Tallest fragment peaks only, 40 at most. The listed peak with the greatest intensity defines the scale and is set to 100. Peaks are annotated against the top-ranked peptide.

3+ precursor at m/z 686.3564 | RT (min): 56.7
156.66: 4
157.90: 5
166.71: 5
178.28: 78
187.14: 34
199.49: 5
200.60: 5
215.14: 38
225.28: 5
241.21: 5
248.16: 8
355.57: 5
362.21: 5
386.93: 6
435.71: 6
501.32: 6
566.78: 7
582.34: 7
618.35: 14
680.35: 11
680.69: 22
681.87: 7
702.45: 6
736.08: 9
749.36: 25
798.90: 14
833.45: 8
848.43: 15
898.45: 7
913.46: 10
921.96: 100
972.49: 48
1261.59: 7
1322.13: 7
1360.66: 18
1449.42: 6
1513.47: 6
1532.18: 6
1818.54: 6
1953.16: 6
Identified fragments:
248.16  y2
618.35  y5
566.78  y10^2
1261.59  y11
1360.66  y12
749.36  y13^2
798.90  y14^2
848.43  y15^2
921.96  y16^2
972.49  y17^2
215.14  b2
362.21  b3
913.46  y16-NH3^2
187.14  a2
680.35  p-H2O^3
680.69  p-NH3^3
Best match: ITFVVHVEGENDVEQLTK
Probability: 99%
Mods: none
Theoretical neutral mass: 2056.0477 Da
Error: -0.2 ppm
Cleavages seen: 10 of 17
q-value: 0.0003
Observed mass: 2056.047 Da
Residues the ladder does not order: G9-V13, E14-L16, T17-K18

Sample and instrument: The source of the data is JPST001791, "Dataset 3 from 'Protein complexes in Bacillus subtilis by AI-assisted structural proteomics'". The specimen is from Bacillus subtilis subsp. subtilis str. 168. Digestion: trypsin. Mass spectrometer used: Orbitrap Fusion Lumos.